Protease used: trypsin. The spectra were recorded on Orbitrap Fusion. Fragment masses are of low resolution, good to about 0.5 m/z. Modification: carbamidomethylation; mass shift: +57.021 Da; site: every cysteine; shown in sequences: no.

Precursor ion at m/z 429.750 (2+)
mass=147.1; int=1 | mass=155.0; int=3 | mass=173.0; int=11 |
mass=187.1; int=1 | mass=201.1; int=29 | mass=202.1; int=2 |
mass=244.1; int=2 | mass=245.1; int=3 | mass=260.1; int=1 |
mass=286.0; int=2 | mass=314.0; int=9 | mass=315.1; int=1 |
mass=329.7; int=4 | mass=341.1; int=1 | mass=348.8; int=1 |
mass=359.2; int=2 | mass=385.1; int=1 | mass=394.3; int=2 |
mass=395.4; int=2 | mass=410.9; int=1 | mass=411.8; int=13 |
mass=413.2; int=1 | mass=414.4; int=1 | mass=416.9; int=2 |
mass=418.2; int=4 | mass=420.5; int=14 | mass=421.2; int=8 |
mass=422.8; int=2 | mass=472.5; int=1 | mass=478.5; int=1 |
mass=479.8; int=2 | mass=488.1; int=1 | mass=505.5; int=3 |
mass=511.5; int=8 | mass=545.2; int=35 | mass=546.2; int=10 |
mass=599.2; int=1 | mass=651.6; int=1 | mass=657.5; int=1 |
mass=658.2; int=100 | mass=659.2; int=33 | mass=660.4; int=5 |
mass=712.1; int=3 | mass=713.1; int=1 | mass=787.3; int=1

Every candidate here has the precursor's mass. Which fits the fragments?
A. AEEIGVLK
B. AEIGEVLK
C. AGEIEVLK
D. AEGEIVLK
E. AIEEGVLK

Select B (AEIGEVLK). b and y ions matched to peaks: 10 for A, 14 for B, 9 for C, 11 for D and 9 for E.

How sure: confident
Fragment assignments:
  173.0 a2
  201.1 b2
  286.0 a3
  314.0 b3
  329.7 y6(2+)
  394.3 y7(2+)
  420.5 parent-H2O(2+)
  545.2 y5
  546.2 y5 iso1
  658.2 y6
  659.2 y6 iso1
  712.1 b7
  713.1 b7 iso1